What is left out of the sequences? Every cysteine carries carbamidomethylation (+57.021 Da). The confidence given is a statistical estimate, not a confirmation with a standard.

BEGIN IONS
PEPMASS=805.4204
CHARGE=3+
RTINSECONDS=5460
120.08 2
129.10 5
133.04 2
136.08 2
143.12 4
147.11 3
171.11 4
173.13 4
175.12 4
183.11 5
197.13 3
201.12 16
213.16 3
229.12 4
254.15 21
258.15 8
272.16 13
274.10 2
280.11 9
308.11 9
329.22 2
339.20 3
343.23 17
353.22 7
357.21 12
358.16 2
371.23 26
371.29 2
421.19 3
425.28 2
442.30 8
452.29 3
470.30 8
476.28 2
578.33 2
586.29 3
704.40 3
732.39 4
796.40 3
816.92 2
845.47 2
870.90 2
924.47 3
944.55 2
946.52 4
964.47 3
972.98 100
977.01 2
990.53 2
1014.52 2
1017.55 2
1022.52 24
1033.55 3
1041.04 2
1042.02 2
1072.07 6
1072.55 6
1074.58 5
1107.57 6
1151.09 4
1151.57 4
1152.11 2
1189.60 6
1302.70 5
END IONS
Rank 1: LSAVVPSEENRLENTAVETLSR
Confidence in the match: very likely
Mods: none; Theoretical neutral mass: 2413.2449 Da; Precursor error: -2.3 ppm; Share of listed intensity explained: 74%; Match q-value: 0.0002; Observed mass: 2413.239 Da
Peak labels:
143.12	internal AV-CO
171.11	internal AV
173.13	a2
175.12	y1
183.11	b2-H2O
197.13	internal VP
201.12	b2
229.12	internal VE
254.15	b3-H2O
258.15	internal SAV
272.16	b3
343.23	a4
353.22	b4-H2O
357.21	internal SAVV
371.23	b4
442.30	a5
452.29	b5-H2O
470.30	b5
476.28	y4
704.40	y6
924.47	y16++
964.47	y17-NH3++
972.98	y17++
990.53	y9
1022.52	y18++
1072.07	y19++
1107.57	y20++
1151.09	y21++

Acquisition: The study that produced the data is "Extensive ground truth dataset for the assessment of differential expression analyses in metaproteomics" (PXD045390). The peptides come from proteins digested with trypsin. Acquisition: HCD on Orbitrap Exploris 480.